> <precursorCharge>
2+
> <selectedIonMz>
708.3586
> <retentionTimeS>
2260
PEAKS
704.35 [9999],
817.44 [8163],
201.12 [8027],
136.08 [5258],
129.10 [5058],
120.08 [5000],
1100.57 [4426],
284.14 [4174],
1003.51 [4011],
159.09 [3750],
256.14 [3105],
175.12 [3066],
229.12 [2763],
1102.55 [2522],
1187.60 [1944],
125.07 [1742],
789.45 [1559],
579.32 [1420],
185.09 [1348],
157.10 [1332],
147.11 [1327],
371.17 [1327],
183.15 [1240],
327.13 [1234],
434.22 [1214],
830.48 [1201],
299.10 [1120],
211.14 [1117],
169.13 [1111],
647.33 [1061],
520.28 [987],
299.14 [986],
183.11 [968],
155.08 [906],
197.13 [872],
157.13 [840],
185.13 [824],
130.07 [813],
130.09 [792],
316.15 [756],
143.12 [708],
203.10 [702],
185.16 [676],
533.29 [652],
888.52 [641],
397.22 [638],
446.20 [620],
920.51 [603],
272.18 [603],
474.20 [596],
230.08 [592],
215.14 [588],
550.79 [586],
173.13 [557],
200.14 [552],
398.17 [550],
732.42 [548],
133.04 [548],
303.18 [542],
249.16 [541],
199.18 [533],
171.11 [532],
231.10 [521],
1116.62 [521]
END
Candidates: {"DISPWLGNVMQR": "99%"}
Elemental formula: C62H98N18O18S
Mass error: -0.1 ppm
Matched intensity: 56%
Backbone bonds with an ion: 10 of 11
Measured neutral mass: 1414.703 Da
Annotation: y1 (175.12) | y2 (303.18) | y3 (434.22) | y4 (533.29) | y5 (647.33) | y6 (704.35) | y7 (817.44) | y8 (1003.51) | y9 (1100.57) | y9^2 (550.79) | y10 (1187.60) | b2 (229.12) | b3 (316.15) | a2 (201.12) | int. LG-CO (143.12) | int. SP-CO (157.10) | int. LG (171.11) | int. SP (185.09) | int. PW-CO (256.14) | int. PW (284.14) | int. SPW (371.17) | int. PWL (397.22) | Imm-W (159.09)

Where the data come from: Proteins were subjected to digestion with trypsin. Acquisition details: instrument Q Exactive HF, fragmentation HCD.